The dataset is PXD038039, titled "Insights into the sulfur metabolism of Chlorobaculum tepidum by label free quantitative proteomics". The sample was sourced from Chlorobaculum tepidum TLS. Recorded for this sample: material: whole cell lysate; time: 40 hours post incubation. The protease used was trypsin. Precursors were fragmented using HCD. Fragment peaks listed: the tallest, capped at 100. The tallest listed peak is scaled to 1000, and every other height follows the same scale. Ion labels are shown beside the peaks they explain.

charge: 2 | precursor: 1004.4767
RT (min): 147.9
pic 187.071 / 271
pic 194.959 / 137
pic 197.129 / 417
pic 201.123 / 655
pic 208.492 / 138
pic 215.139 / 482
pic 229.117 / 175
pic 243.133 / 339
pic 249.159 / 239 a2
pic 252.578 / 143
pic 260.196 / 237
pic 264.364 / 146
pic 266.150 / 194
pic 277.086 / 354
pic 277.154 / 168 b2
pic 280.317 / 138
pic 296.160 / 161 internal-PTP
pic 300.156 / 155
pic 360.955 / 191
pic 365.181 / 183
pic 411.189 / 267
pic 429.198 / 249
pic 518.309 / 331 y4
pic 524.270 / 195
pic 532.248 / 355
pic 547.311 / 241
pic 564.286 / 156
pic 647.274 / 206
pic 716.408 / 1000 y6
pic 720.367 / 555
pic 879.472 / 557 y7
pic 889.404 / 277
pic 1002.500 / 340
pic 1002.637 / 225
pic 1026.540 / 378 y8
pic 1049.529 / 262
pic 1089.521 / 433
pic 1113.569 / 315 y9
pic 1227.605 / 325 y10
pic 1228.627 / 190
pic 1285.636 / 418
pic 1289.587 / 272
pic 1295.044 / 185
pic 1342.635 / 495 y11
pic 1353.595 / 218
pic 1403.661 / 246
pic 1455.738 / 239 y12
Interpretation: YLM(+15.99)EIDNSFYPTPVFR
Match probability: 99%
Modified residues: oxidation on M3 | Formula: C94H134N20O27S | Explained intensity: 30% | Protein match: arsenite-transporting ATPase (CT0348, Q8KFH8) | Measured neutral mass: 2006.939 Da
Probably mixed in: VVENGQVTDKVVMLSAEDEENKITVPVSIELDENNR, 4+, precursor 1004.00. Ions: 532.248 = y4 | 647.274 = y5 | 889.404 = y7 | 1089.521 = y9 | 1285.636 = y11